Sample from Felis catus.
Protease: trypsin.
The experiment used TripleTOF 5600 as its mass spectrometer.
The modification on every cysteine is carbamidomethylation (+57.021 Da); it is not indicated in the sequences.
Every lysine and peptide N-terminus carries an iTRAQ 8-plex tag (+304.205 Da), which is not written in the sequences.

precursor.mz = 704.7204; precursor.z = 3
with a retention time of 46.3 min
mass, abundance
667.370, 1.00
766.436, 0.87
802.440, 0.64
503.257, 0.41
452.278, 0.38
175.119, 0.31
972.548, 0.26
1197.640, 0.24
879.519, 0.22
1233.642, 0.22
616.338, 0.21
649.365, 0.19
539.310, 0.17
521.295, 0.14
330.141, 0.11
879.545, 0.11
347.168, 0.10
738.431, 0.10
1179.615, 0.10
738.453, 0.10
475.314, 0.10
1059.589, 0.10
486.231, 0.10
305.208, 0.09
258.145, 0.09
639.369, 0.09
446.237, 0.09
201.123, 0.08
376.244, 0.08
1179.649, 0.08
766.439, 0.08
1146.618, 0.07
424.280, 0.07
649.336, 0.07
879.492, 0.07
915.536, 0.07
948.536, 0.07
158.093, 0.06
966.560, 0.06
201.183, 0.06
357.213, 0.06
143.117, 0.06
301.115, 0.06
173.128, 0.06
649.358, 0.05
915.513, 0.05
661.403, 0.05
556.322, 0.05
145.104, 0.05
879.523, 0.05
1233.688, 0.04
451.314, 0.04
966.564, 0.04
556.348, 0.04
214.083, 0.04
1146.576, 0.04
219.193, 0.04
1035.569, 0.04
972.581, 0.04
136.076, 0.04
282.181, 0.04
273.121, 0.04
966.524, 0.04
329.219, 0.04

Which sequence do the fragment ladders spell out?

The neutral mass calculated from the precursor m/z 704.7204 and charge 3+ is 2111.139 Da.

Series: y; read from: C-terminus; start: water plus a proton (19.018):
y1 175.119: +156.101 = R
y3 347.168: +172.049 = perhaps D + G (order unknown)
y4 446.237: +99.069 = V
y5 503.257: +57.020 = G
y6 616.338: +113.081 = L/I
y8 802.440: +186.102 = perhaps S + V (order unknown)
y9 915.536: +113.096 = L/I
y10 972.548: +57.012 = G
y11 1059.589: +87.041 = S
y12 1146.618: +87.029 = S
y13 1233.642: +87.024 = S
From the last y ion up to MH+: 878.50 = unidentified residues

b fragments, read from the N-terminus, starting with one proton (1.007):
b1 452.278: +451.271 = F with the terminal +304.21
b2 539.310: +87.032 = S
b3 667.370: +128.060 = Q
b4 766.439: +99.069 = V
b5 879.523: +113.084 = L/I
b6 966.560: +87.037 = S
b(n) 1197.640: +231.080 = perhaps A + C(+57.02) (order unknown)

Partial sequence: FSQVLSSSGL[gap 186.102]LGV[gap 172.049]R. Mass does not tell L from I, so L stands for either.

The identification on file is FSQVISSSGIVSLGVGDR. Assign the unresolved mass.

186.102 = VS (calculated 186.100)
172.049 = GD (calculated 172.048)
Total: 2111.153 Da calculated, 2111.139 Da from the precursor.

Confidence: 99%
Annotated peaks: 175.119: y1; 347.168: y3; 446.237: y4; 503.257: y5; 616.338: y6; 802.440: y8; 915.536: y9; 972.548: y10; 1059.589: y11; 1146.618: y12; 1233.642: y13; 452.278: b1; 539.310: b2; 667.370: b3; 766.439: b4; 879.523: b5; 966.560: b6; 1197.640: b9; 158.093: y1-NH3; 273.121: y2-NH3; 330.141: y3-NH3; 486.231: y5-NH3; 521.295: b2-H2O; 649.358: b3-H2O; 948.536: b6-H2O; 1035.569: b7-H2O; 1179.615: b9-H2O; 424.280: a1; 639.369: a3; 173.128: internal IS-CO; 201.123: internal IS; 258.145: internal SGI; 357.213: internal SGIV